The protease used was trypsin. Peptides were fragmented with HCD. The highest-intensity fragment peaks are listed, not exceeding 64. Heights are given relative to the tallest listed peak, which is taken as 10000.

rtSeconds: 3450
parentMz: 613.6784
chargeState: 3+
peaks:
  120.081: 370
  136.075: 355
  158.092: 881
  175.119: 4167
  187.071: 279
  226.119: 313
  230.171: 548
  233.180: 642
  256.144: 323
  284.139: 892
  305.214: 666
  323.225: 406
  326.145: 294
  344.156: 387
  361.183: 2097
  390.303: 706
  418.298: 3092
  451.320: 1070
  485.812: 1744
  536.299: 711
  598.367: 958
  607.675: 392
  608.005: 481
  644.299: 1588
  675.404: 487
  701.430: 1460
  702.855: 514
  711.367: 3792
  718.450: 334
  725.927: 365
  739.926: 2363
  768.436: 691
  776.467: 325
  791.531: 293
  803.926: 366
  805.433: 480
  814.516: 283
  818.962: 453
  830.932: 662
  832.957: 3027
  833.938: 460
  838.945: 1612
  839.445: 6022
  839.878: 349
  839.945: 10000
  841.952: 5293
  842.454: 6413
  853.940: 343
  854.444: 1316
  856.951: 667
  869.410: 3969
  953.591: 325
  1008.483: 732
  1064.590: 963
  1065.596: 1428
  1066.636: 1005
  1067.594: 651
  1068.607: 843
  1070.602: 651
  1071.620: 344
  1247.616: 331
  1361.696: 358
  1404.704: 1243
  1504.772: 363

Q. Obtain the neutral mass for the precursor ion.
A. In daltons, 1838.013, from (m/z − 1.00728) × 3.

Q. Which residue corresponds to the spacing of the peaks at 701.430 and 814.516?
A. Observed 113.086, residue mass 113.084, matched to leucine or isoleucine (L/I).

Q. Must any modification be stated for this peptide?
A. Yes, a TMTpro tag on the N-terminus.

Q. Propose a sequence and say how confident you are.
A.
1. [+304.2071]-LPWIRPQPGEGER | 99%

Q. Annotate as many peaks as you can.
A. [(158.092, "y1-NH3"), (175.119, "y1"), (187.071, "internal-GE"), (226.119, "internal-PQ"), (256.144, "internal-PW-CO"), (284.139, "internal-PW"), (305.214, "whole tag"), (344.156, "y3-NH3"), (361.183, "y3"), (390.303, "a1"), (418.298, "b1"), (485.812, "b5 2+"), (598.367, "b7 2+"), (607.675, "parent-H2O 3+"), (608.005, "parent-NH3 3+"), (644.299, "y6"), (675.404, "b9 2+"), (701.430, "b3"), (702.855, "y12-NH3 2+"), (711.367, "y12 2+"), (739.926, "b10 2+"), (768.436, "b11 2+"), (814.516, "b4"), (832.957, "b12 2+"), (869.410, "y8"), (953.591, "b5-NH3"), (1008.483, "y9-NH3"), (1404.704, "y12-NH3")]

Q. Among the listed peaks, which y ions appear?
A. y1, y3, y6, y8 and y12.

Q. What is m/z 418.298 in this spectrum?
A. m/z 418.298 = b1; the first residue (L), charge 1+.

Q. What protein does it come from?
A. Acyl-coenzyme A thioesterase 11 (Acot11, Q8VHQ9), residues 336 to 348.